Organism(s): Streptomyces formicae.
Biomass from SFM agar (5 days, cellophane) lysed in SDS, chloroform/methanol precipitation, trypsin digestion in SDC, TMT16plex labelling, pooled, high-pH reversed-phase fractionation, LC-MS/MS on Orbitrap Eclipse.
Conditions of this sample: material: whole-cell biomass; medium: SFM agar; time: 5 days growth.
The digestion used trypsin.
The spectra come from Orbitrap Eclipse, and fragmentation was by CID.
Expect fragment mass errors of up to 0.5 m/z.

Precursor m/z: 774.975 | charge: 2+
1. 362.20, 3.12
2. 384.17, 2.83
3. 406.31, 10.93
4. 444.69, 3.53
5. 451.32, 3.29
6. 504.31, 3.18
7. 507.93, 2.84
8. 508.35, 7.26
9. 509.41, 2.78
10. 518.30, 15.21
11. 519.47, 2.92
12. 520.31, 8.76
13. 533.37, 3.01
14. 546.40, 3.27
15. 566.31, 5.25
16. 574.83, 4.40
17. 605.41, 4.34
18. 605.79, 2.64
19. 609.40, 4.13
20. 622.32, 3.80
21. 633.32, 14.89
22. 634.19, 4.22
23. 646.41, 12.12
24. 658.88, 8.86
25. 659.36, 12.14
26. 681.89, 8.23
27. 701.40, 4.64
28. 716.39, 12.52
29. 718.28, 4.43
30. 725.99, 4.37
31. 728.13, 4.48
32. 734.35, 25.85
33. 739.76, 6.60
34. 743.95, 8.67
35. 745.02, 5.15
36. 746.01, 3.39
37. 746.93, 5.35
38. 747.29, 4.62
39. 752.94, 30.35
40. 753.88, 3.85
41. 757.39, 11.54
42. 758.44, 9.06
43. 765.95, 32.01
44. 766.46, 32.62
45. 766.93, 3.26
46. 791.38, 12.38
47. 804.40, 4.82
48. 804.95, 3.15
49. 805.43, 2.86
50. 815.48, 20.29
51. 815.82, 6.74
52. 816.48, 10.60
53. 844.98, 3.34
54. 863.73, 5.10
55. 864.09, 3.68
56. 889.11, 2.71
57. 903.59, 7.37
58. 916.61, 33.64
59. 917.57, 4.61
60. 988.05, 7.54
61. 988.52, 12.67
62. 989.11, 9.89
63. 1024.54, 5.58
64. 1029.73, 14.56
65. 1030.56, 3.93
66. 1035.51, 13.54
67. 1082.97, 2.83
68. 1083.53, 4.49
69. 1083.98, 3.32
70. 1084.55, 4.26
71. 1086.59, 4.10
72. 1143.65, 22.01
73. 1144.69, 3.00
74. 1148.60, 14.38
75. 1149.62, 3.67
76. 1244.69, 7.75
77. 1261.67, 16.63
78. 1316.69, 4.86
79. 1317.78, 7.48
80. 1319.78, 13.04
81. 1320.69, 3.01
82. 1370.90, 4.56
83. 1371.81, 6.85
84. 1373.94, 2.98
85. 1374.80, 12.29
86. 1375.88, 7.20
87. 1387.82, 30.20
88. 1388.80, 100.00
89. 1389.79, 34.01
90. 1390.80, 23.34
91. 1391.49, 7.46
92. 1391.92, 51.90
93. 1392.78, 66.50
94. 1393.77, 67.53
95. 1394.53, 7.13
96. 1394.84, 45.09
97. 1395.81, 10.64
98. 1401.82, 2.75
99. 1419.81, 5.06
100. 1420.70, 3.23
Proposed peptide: (+304.21)-TNLTGPFLLLR (prob. 0.99)
Modifications: a TMTpro tag on the N-terminus | Molecular formula: C66[13C]7H122N16[15N]2O18 | Monoisotopic mass: 1547.9360 Da | Bond coverage: 9 of 10 | Protein: 3-oxoacyl-[acyl-carrier protein] reductase (KY5_0757c, A0A291Q2R5) | Location: 106-116 | Species: Streptomyces formicae | Observed mass: 1547.935 Da | Stretches of unproven order: P6-F7
Assigned peaks:
mz,ion
384.17,y3-NH3
406.31,b1
520.31,b2
605.41,a3
633.32,b3
634.19,b3 isotope
716.39,b4-H2O
734.35,b4
758.44,y6
766.46,prec-H2O^2+
791.38,b5
815.48,y7
916.61,y8
917.57,y8 isotope
1029.73,y9
1030.56,y9 isotope
1035.51,b7
1143.65,y10
1144.69,y10 isotope
1148.60,b8
1149.62,b8 isotope
1244.69,b9-NH3
1261.67,b9
1374.80,b10
1375.88,b10 isotope